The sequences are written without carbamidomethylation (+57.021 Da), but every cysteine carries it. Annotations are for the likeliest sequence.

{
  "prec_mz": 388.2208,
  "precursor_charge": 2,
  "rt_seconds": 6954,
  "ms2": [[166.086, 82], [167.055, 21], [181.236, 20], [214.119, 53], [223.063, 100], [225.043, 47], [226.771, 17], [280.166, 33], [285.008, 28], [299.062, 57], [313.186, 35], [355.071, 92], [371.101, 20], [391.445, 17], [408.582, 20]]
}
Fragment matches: {"y1 +F": 166.086, "b2 +VN": 214.119, "b3 +V": 313.186}
Plausible peptides:
1. VNVPTVF, probability 0.90
Mods: none
Chemical formula: C37H58N8O10
Theoretical neutral mass: 774.4276 Da
Error: -0.7 ppm
Matched intensity: 26%
Cleavages seen: 3 of 6
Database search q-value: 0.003
Protein match: Dihydroxy-acid dehydratase (ilvD, O67009)
Neutral mass: 774.427 Da
Cleavage: one end was not made by the enzyme
Order not fixed by the main ion series: V1-N2, P4-V6

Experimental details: Species: Aquifex aeolicus. The sample: strain: VF5; material: cells; medium: SME mineral medium with thiosulfate under H2/CO2; time: late exponential phase; extract: total protein extract (5% SDS), S-Trap digestion. Enzyme used for proteolysis: trypsin. Measured on Q Exactive (HCD).